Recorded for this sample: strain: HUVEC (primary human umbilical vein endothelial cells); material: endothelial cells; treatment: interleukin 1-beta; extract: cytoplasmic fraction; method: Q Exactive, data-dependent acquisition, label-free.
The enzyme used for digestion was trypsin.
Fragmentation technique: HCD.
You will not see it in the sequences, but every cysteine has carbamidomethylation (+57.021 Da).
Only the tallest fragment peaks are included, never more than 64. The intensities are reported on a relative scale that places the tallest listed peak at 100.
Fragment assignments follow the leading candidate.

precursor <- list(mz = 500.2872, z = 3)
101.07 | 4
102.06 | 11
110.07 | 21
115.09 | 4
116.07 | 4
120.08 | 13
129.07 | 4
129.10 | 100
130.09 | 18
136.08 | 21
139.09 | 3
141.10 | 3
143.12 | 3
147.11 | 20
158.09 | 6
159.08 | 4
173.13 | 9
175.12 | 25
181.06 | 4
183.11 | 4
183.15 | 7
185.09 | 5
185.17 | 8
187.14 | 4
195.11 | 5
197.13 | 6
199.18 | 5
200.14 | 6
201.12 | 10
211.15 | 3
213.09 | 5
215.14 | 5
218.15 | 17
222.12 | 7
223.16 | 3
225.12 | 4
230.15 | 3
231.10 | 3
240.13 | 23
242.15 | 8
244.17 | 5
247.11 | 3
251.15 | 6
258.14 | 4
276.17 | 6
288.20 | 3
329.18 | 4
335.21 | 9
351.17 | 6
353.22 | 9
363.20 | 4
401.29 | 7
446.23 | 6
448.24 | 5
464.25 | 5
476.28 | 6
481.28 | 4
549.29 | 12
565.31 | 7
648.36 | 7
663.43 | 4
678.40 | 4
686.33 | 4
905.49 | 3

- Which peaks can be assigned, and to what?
  147.11 = y1 | 218.15 = y2 | 448.24 = y4 | 549.29 = y5 | 648.36 = y6 | 905.49 = y8 | 240.13 = b2 | 353.22 = b3 | 481.28 = b4 | 129.10 = y1-H2O | 130.09 = y1-NH3 | 200.14 = y2-H2O | 201.12 = y2-NH3 | 329.18 = y3-H2O | 565.31 = y10-NH3²⁺ | 222.12 = b2-H2O | 335.21 = b3-H2O | 464.25 = b4-NH3 | 101.07 = imm. Q | 102.06 = imm. E

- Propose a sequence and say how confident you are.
  [Gln->pyro-Glu]-QKLQLEKVTTEAK
Conf.: 99%

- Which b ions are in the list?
  b2, b3 and b4.

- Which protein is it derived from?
  Myosin-14 (MYH14, Q7Z406), residues 984 to 996 (shared; other genes: 1).